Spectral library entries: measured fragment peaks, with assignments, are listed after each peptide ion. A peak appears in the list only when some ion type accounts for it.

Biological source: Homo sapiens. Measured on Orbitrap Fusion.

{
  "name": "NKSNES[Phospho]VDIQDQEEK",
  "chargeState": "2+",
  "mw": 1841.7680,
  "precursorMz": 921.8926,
  "peak_list": [[129.102, 653, "y1-18"], [147.113, 165, "y1"], [225.134, 128, "b2-18"], [226.118, 490, "b2-17"], [243.145, 427, "b2"], [244.093, 94, "int(NE)"], [258.145, 191, "y2-18"], [276.155, 283, "y2"], [312.166, 127, "b3-18"], [330.177, 197, "b3"], [387.188, 188, "y3-18"], [405.199, 124, "y3"], [444.219, 115, "b4"], [515.247, 91, "y4-18"], [516.233, 212, "y4-17"], [533.257, 320, "y4"], [573.265, 131, "b5"], [642.288, 72, "b6-98"], [648.285, 365, "y5"], [741.346, 148, "b7-98"], [759.322, 121, "y6-17"], [776.343, 373, "y6"], [815.883, 162, "y14-98^2"], [856.383, 231, "b8-98"], [872.904, 1000, "p-98^2"], [889.426, 368, "y7"], [913.385, 100, "p-17^2"], [954.354, 78, "b8"], [969.457, 119, "b9-98"], [1004.455, 458, "y8"], [1097.531, 72, "b10-98"], [1103.523, 156, "y9"], [1172.544, 244, "y10-98"], [1195.511, 81, "b10"], [1212.559, 103, "b11-98"], [1270.523, 70, "y10"], [1301.590, 173, "y11-98"], [1415.621, 151, "y12-98"], [1502.664, 381, "y13-98"]]
}
How sure: high

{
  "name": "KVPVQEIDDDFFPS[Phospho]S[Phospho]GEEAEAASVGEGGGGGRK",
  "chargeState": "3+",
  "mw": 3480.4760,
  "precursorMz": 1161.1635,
  "peak_list": [[120.079, 198, "imm(F)"], [129.100, 837, "y1-18"], [169.131, 236, "int(VP-28)"], [197.126, 150, "int(VP)"], [228.168, 149, "b2"], [325.183, 295, "int(PVQ)"], [454.223, 368, "int(PVQE)"], [474.272, 81, "y5"], [480.739, 129, "y11^2"], [551.775, 151, "y13^2"], [567.304, 178, "int(PVQEI)"], [588.311, 473, "y7"], [651.812, 117, "y15^2"], [682.331, 122, "int(PVQEID)"], [716.331, 91, "y16^2"], [717.351, 148, "y8"], [756.355, 108, "y9-18"], [774.371, 1000, "y9"], [794.448, 84, "b7"], [809.358, 96, "y18^2"], [843.869, 141, "y19-98^2"], [873.437, 288, "y10"], [912.380, 188, "b16-98^2"], [960.464, 611, "y11"], [975.896, 356, "y21-98^2"], [1031.497, 376, "y12"], [1102.532, 375, "y13"], [1103.522, 281, "y13 iso1"], [1139.526, 161, "b10"], [1231.577, 184, "y14"], [1232.561, 115, "y14 iso1"], [1286.594, 167, "b11"], [1302.608, 129, "y15"], [1433.661, 408, "b12"]]
}
How sure: high

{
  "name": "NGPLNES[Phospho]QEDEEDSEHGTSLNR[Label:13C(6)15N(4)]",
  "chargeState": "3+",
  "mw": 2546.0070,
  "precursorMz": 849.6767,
  "peak_list": [[185.128, 252, "y1"], [252.099, 409, "b3-17"], [269.127, 602, "b3"], [299.172, 148, "y2"], [325.189, 119, "int(PLN)"], [397.715, 327, "y7^2"], [499.288, 221, "y4"], [505.747, 145, "y9^2"], [600.339, 230, "y5"], [657.363, 1000, "y6"], [692.316, 234, "y12^2"], [749.823, 154, "y13^2"], [750.327, 185, "y13^2 iso1"], [794.424, 654, "y7"], [805.336, 150, "y14-18^2"], [814.349, 206, "y14^2"], [869.868, 159, "y15-17^2"], [912.886, 481, "y16-98^2"], [977.408, 403, "y17-98^2"], [1010.500, 294, "y9"], [1034.438, 448, "y18-98^2"], [1125.532, 210, "y10"]]
}
How sure: high

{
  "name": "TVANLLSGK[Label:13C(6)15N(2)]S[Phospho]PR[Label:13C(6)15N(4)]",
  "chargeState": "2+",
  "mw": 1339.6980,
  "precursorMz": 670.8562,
  "peak_list": [[158.090, 57, "int(AN-28)"], [173.126, 852, "a2"], [185.126, 58, "y1"], [186.085, 133, "int(AN)"], [201.121, 462, "b2"], [272.158, 105, "b3"], [282.176, 1000, "y2"], [299.168, 93, "int(ANL)"], [351.197, 153, "y3-98"], [386.202, 125, "b4"], [478.255, 79, "y8^2"], [482.259, 94, "b5-17"], [486.286, 71, "y9-98^2"], [499.283, 164, "b5"], [521.801, 204, "y10-98^2"], [544.325, 159, "y5-98"], [621.861, 261, "p-98^2"], [631.353, 479, "y6-98"], [642.300, 118, "y5"], [729.333, 386, "y6"], [744.435, 380, "y7-98"], [842.407, 246, "y7"], [857.521, 115, "y8-98"], [971.557, 162, "y9-98"], [1042.597, 254, "y10-98"], [1140.565, 168, "y10"]]
}
How sure: high